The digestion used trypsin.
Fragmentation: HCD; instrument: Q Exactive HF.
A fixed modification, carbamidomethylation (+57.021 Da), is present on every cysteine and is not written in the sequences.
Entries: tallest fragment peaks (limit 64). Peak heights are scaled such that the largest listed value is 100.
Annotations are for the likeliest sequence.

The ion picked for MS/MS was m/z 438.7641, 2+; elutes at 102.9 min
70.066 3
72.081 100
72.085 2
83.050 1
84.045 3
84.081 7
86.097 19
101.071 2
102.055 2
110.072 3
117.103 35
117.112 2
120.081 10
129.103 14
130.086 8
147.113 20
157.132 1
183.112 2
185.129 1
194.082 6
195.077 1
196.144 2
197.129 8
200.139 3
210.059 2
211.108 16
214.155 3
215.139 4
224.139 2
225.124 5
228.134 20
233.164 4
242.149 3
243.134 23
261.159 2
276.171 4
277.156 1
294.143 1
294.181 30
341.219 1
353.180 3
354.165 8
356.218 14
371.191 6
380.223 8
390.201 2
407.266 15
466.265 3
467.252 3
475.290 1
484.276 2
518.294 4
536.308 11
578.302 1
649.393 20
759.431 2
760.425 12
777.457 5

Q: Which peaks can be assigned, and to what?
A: 72.081 immonium V | 294.181 y2 | 243.134 internal IE | 228.134 b2 | 147.113 y1 | 649.393 y5 | 86.097 immonium L/I | 211.108 b2-NH3 | 407.266 y3 | 129.103 y1-H2O | 356.218 internal IEL | 760.425 y6-NH3 | 536.308 y4 | 120.081 immonium F | 130.086 y1-NH3 | 380.223 y6-H2O²⁺ | 84.081 immonium K-NH3 | 371.191 internal QIE | 777.457 y6 | 225.124 internal IE-H2O | 215.139 internal IE-CO | 276.171 y2-H2O | 233.164 internal LF-CO | 518.294 y4-H2O | 200.139 a2 | 242.149 internal QI | 84.045 immonium E-H2O | 353.180 internal QIE-H2O | 214.155 internal QI-CO | 261.159 internal LF | 102.055 immonium E | 484.276 internal QIEL | 101.071 immonium Q | 390.201 internal ELF | 277.156 y2-NH3 | 341.219 b3

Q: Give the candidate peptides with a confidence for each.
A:
* VQIELFK (near certain)